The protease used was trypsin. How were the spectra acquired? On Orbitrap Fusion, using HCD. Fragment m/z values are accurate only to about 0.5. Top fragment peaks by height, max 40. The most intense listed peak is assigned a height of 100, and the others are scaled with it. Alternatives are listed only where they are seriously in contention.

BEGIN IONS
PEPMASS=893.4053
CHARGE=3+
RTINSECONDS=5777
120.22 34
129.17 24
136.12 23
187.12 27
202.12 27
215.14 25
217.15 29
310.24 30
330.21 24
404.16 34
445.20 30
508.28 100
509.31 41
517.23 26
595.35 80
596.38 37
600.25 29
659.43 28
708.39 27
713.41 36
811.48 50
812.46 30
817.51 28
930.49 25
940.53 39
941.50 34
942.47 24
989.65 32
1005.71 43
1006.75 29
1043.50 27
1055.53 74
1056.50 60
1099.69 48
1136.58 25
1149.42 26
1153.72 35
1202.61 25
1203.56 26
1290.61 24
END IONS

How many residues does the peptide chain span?
Number of residues: 24.

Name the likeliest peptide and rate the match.
SNSDITISELDVDSFDECISPTYK - 99%

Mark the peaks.
- 310.24: y2
- 508.28: y4
- 595.35: y5
- 708.39: y6
- 811.48: y7
- 940.53: y8
- 1055.53: y9
- 1202.61: y10
- 202.12: b2
- 404.16: b4
- 517.23: b5
- 129.17: y1-H2O
- 600.25: b6-H2O
- 713.41: b7-H2O
- 930.49: b9-NH3
- 1043.50: b10-NH3
- 120.22: immonium F
- 136.12: immonium Y
- 509.31: y4 isotope
- 596.38: y5 isotope
- 1056.50: y9 isotope

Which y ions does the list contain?
y2, y4, y5, y6, y7, y8, y9 and y10.